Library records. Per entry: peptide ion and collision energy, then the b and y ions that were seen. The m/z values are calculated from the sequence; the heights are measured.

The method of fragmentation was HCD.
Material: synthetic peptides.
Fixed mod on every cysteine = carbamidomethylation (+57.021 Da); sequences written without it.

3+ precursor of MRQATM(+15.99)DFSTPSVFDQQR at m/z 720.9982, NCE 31
#1 175.1190 <118> (y1)
#2 288.1489 <32> (b2)
#3 303.1775 <36> (y2)
#4 416.2075 <20> (b3)
#5 425.6809 <170> (b7(2+))
#6 431.2361 <266> (y3)
#7 487.2446 <73> (b4)
#8 488.7460 <425> (y8(2+))
#9 499.2151 <47> (b8(2+))
#10 539.2698 <27> (y9(2+))
#11 542.7311 <41> (b9(2+))
#12 546.2631 <198> (y4)
#13 588.2922 <96> (b5)
#14 693.3315 <484> (y5)
#15 735.3276 <85> (b6)
#16 787.3512 <31> (y13(2+))
#17 792.3999 <214> (y6)
#18 850.3546 <399> (b7)
#19 879.4319 <311> (y7)
#20 976.4847 <999> (y8)
#21 997.4230 <130> (b8)
#22 1077.5323 <116> (y9)
#23 1084.4551 <81> (b9)
#24 1164.5643 <124> (y10)
#25 1185.5027 <143> (b10)

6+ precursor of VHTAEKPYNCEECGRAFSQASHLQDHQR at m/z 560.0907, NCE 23
#1 175.1190 <38> (y1)
#2 220.6219 <117> (y3(2+))
#3 237.1346 <999> (b2)
#4 303.1775 <64> (y2)
#5 311.8265 <54> (y7(3+))
#6 338.1823 <116> (b3)
#7 340.8372 <66> (y8(3+))
#8 364.5162 <44> (y9(3+))
#9 398.7067 <98> (y6(2+))
#10 409.2194 <19> (b4)
#11 440.2365 <72> (y3)
#12 463.7402 <23> (b8(2+))
#13 467.2361 <229> (y7(2+))
#14 508.9149 <14> (y13(3+))
#15 510.7521 <280> (y8(2+))
#16 520.7616 <22> (b9(2+))
#17 538.2620 <50> (b5)
#18 546.2707 <314> (y9(2+))
#19 555.2634 <77> (y4)
#20 579.9558 <76> (y15(3+))
#21 600.7770 <56> (b10(2+))
#22 610.3000 <27> (y10(2+))
#23 633.2993 <236> (y16(3+))
#24 634.9456 <30> (b16(3+))
#25 653.8160 <48> (y11(2+))
#26 665.2982 <115> (b11(2+))
#27 676.3135 <313> (y17(3+))
#28 683.3220 <53> (y5)
#29 683.9684 <35> (b17(3+))
#30 712.9791 <158> (b18(3+))
#31 719.3277 <245> (y18(3+))
#32 729.8195 <131> (b12(2+))
#33 755.6652 <64> (b19(3+))
#34 772.6713 <152> (y19(3+))
#35 779.3443 <49> (b20(3+))
#36 796.4060 <32> (y6)
#37 891.7360 <39> (b23(3+))
#38 897.3909 <121> (y22(3+))

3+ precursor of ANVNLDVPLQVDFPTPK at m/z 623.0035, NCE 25
#1 147.1128 <78> (y1)
#2 186.0873 <999> (b2)
#3 244.1656 <54> (y2)
#4 285.1557 <255> (b3)
#5 399.1987 <68> (b4)
#6 442.2660 <71> (y4)
#7 512.2827 <84> (b5)
#8 571.3162 <346> (y10(2+))
#9 589.3344 <55> (y5)
#10 627.3097 <257> (b6)
#11 678.3639 <42> (y12(2+))
#12 704.3614 <121> (y6)
#13 726.3781 <749> (b7)
#14 734.9059 <55> (y13(2+))
#15 791.9274 <49> (y14(2+))
#16 803.4298 <207> (y7)
#17 823.4308 <96> (b8)
#18 841.4616 <70> (y15(2+))
#19 931.4883 <134> (y8)
#20 936.5149 <139> (b9)
#21 1044.5724 <52> (y9)
#22 1064.5735 <59> (b10)
#23 1141.6252 <265> (y10)